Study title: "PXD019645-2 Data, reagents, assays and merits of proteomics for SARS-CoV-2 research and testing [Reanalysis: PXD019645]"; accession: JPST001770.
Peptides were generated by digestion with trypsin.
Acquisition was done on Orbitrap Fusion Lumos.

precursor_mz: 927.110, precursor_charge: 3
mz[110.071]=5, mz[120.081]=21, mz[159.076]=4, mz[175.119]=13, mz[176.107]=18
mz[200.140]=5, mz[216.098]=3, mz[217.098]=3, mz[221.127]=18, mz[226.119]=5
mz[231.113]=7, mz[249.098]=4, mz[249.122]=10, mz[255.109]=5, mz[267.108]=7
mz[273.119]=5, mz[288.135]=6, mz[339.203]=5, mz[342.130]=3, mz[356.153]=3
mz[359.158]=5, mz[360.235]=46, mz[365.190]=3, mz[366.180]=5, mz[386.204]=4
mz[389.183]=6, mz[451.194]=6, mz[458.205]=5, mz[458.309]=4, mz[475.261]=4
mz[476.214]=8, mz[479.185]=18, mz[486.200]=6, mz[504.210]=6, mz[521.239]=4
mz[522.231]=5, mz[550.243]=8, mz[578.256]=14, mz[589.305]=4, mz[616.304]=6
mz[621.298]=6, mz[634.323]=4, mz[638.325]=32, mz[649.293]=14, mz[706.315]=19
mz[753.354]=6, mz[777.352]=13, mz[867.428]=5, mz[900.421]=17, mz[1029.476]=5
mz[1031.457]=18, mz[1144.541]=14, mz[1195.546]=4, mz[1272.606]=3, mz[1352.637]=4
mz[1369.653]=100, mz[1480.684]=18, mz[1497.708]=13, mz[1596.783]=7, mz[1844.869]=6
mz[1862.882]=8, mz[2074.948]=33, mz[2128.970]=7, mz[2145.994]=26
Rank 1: FTGTNIAPDEHVQPQLMFDYDGKR, firm
Modifications: none; Monoisotopic mass: 2778.3072 Da; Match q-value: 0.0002; Stretches of unproven order: F1-T2, G3-N5, P8-D9, G22-K23
Peak assignments: 110.071: imm(H), 120.081: imm(F), 159.076: int(TG), 175.119: y1, 216.098: int(TN), 221.127: a2, 226.119: int(QP), 231.113: b2-H2O, 249.098: int(EH-H2O), 249.122: b2, 255.109: int(GTN-H2O), 267.108: int(EH), 273.119: int(GTN), 288.135: b3-H2O, 339.203: int(PQL), 342.130: int(PDE), 360.235: y3, 365.190: int(HVQ), 366.180: int(EHV), 386.204: int(GTNI), 389.183: b4-H2O, 475.261: y4, 479.185: int(PDEH), 504.210: b5-NH3, 521.239: b5, 578.256: int(PDEHV), 616.304: b6-H2O, 621.298: y5-NH3, 634.323: b6, 638.325: y5, 706.315: int(PDEHVQ), 753.354: y6, 867.428: y14^2+, 900.421: y7, 1029.476: y17-NH3^2+, 1031.457: y8, 1144.541: y9, 1272.606: y10, 1352.637: y11-NH3, 1369.653: y11, 1480.684: y12-NH3, 1497.708: y12, 1596.783: y13, 1844.869: y15-H2O, 1862.882: y15, 2074.948: y17, 2128.970: y18-NH3, 2145.994: y18